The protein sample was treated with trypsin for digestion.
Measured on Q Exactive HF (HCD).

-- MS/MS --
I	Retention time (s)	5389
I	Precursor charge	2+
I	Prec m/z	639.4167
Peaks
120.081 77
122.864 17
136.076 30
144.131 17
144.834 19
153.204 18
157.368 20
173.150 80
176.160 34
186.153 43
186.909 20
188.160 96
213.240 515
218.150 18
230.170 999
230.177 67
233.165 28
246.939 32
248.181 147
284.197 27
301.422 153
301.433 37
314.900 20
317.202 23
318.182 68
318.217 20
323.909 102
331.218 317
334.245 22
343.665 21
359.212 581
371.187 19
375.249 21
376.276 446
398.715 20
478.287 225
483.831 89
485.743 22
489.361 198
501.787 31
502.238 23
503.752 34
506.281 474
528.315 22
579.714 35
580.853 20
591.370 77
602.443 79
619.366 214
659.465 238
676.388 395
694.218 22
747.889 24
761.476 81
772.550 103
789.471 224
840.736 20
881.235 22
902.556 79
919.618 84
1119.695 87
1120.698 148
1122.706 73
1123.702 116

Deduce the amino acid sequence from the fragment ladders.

Taking the precursor at m/z 639.4167 with its charge of 2+, we get a neutral mass of 1276.819 Da.

We read the y series from the C-terminus, starting from water plus a proton (19.018):
y1 376.276: +357.258 = K(+229.16)
y2 489.361: +113.085 = L/I
y3 602.443: +113.082 = L/I
y4 659.465: +57.022 = G
y5 772.550: +113.085 = L/I
y6 919.618: +147.068 = F
What is left from the last y ion to MH+: 358.21 = E with the terminal +229.16

b ladder, read from the N-terminal end, beginning with a proton (1.007):
b1 359.212: +358.205 = E with the terminal +229.16
b2 506.281: +147.069 = F
b3 619.366: +113.085 = L/I
b4 676.388: +57.022 = G
b5 789.471: +113.083 = L/I
b6 902.556: +113.085 = L/I
MH+ - H2O - last b ion: 357.26 = K(+229.16)

The peptide that matches is (+229.16)-EFLGLLK(+229.16), with a calculated mass of 1276.816 Da. The ladders do not distinguish L from I.

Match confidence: secure, 99%
Labelled peaks:
120.081	imm(F)
230.170	whole tag
284.197	int(LGL)
318.182	int(FLG)
331.218	a1
359.212	b1
376.276	y1
478.287	a2
489.361	y2
506.281	b2
591.370	a3
602.443	y3
619.366	b3
659.465	y4
676.388	b4
761.476	a5
772.550	y5
789.471	b5
902.556	b6
919.618	y6